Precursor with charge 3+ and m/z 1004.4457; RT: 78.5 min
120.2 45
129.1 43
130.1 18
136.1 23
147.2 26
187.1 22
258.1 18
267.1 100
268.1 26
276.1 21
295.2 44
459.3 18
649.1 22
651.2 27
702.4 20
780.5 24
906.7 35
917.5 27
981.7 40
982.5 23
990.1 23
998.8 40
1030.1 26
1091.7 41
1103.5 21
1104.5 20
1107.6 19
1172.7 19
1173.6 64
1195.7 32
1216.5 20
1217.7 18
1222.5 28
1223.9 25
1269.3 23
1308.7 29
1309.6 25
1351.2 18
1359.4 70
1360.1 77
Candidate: FFTGDVYGYHGSMFADLGEHEFVEEK, high
PTMs: none
Elemental formula: C139H187N31O43S
Precursor error: +1.1 ppm
Bonds covered: 10 of 25
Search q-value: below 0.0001
Measured neutral mass: 3010.315 Da
Order not shown by the fragments: G4-D5, V6-Y7, G8-Y9, H10-L17, G18-E19, E21-E24
Matched peaks:
120.2 45 F immonium
129.1 43 y1-H2O
130.1 18 unknown
136.1 23 Y immonium
147.2 26 y1
187.1 22 unknown
258.1 18 y2-H2O
267.1 100 a2
268.1 26 unknown
276.1 21 y2
295.2 44 b2
459.3 18 y7++
649.1 22 unknown
651.2 27 unknown
702.4 20 unknown
780.5 24 y6
906.7 35 y24+++
917.5 27 y7
981.7 40 y17++
982.5 23 unknown
990.1 23 unknown
998.8 40 parent-H2O+++
1030.1 26 unknown
1091.7 41 y19++
1103.5 21 y9
1104.5 20 unknown
1107.6 19 b20-H2O++
1172.7 19 unknown
1173.6 64 unknown
1195.7 32 unknown
1216.5 20 y10 or a11
1217.7 18 unknown
1222.5 28 y21++
1223.9 25 unknown
1269.3 23 unknown
1308.7 29 y23++
1309.6 25 unknown
1351.2 18 unknown
1359.4 70 y24++
1360.1 77 unknown

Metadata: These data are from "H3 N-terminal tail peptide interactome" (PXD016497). Species: Xenopus laevis. The sample: material: egg extract; extract: biotinylated H3.3 N-terminal tail peptide pull-down, streptavidin beads. The enzyme used for digestion was trypsin. MS/MS on Orbitrap Fusion, fragmentation by HCD. Low-resolution MS/MS; allow 0.5 m/z on fragment masses.